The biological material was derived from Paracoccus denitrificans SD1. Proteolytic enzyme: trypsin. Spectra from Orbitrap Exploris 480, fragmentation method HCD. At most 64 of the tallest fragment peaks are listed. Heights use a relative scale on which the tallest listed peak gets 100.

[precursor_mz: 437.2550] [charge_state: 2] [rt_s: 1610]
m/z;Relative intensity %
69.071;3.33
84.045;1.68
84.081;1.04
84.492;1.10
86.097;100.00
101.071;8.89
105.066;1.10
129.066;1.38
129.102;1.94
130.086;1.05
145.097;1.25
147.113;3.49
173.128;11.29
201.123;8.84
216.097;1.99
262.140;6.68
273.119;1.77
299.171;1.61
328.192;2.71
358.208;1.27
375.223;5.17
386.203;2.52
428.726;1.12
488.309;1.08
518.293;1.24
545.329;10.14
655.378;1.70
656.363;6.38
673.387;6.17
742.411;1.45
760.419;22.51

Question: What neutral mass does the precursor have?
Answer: 872.495 Da. Working: subtract the proton mass 1.00728 from the m/z, then multiply by 2.

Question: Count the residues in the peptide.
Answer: Residue count: 8.

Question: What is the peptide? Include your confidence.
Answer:
* ISQGLLDK	99%

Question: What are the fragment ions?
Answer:
y1 +K 147.113
y2 +D 262.140
y3 +L 375.223
y4 +L 488.309
y5 +G 545.329
y6 +Q 673.387
y7 +S 760.419
b2 +IS 201.123
b4 +QG 386.203
y1-H2O 129.102
y1-NH3 130.086
y6-H2O 655.378
y6-NH3 656.363
y6-H2O²⁺ 328.192
y7-H2O 742.411
a2 173.128
a4 358.208
int. SQ 216.097
int. SQG 273.119
int. QGL 299.171
Imm-Q-NH3 84.045
Imm-K-NH3 84.081
Imm-L/I 86.097
Imm-Q 101.071

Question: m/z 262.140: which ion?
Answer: The signal at m/z 262.140 is annotated y2: the last 2 residues (DK), charge 1+.

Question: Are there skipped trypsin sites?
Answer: Missed sites: 0.

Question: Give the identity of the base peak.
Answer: m/z 86.097: Imm-L/I, the immonium ion of leucine or isoleucine.